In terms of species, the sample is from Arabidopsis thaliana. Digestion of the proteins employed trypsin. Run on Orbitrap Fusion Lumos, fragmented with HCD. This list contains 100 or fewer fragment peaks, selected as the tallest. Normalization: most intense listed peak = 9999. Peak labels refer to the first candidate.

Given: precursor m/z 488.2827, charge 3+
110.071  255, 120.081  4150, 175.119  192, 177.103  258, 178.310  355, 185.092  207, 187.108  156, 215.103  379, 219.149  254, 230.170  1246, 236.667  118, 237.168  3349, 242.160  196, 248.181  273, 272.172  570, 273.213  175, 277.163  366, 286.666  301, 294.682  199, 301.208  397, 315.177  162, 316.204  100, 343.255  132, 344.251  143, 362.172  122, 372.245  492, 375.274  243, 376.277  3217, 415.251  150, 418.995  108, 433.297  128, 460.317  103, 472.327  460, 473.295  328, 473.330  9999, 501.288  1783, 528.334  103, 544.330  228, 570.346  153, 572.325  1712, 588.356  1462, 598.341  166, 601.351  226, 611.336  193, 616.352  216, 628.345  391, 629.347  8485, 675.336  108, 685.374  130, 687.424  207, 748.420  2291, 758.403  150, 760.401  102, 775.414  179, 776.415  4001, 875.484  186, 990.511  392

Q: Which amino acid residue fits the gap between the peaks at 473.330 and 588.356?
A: Peak-to-peak difference 115.026; matches aspartate (D), residue mass 115.027.

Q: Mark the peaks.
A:
376.277  y1 +K[TMT6plex]
473.330  y2 +P
237.168  y2^2
588.356  y3 +D
294.682  y3^2
687.424  y4 +V
301.208  b1 +[TMT6plex]-A
372.245  b2 +A
501.288  b3 +E
572.325  b4 +A
629.347  b5 +G
776.415  b6 +F
875.484  b7 +V
990.511  b8 +D
570.346  y3-18
611.336  b5-18
758.403  b6-18
273.213  a1
344.251  a2
473.295  a3
544.330  a4
601.351  a5
748.420  a6
187.108  int VD-28
215.103  int VD
362.172  int FVD
120.081  immonium F
230.170  tag ion

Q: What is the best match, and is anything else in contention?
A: [TMT6plex]-AAEAGFVDPK[TMT6plex]
How sure: 99%